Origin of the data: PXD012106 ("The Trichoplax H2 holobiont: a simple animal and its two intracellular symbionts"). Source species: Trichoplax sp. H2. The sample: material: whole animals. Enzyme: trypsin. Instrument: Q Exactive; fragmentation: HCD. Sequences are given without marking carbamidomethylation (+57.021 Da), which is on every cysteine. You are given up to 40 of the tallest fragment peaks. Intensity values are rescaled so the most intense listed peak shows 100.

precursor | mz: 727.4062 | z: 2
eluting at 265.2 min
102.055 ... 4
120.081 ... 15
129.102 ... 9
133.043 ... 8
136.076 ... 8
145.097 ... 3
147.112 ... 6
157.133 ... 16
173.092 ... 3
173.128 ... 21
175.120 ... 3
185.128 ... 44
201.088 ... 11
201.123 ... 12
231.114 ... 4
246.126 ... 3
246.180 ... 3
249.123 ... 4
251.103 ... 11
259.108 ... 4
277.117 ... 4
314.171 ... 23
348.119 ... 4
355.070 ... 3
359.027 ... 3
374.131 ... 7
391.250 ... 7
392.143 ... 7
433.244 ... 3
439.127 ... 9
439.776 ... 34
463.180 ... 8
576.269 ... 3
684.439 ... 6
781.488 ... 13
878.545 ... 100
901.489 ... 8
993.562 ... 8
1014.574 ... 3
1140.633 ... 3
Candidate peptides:
1) IAEFDPPPVLLSR (near certain)
Modifications: none | Calculated mass: 1452.7977 Da | Precursor error: +0.1 ppm | Intensity explained: 80% | Bonds covered: 7 of 12 | Neutral mass: 1452.798 Da | Residues the ladder does not order: I1-A2, P8-S12
Peak labels: 175.120 = y1, 684.439 = y6, 781.488 = y7, 391.250 = y7(2+), 878.545 = y8, 439.776 = y8(2+), 993.562 = y9, 1140.633 = y10, 185.128 = b2, 314.171 = b3, 576.269 = b5, 157.133 = a2, 173.092 = int(AE-CO), 173.128 = int(LS-CO), 201.088 = int(AE), 201.123 = int(LS), 249.123 = int(EF-CO), 259.108 = int(EF-H2O), 277.117 = int(EF), 374.131 = int(EFD-H2O), 392.143 = int(EFD), 463.180 = int(AEFD), 102.055 = imm. E, 120.081 = imm. F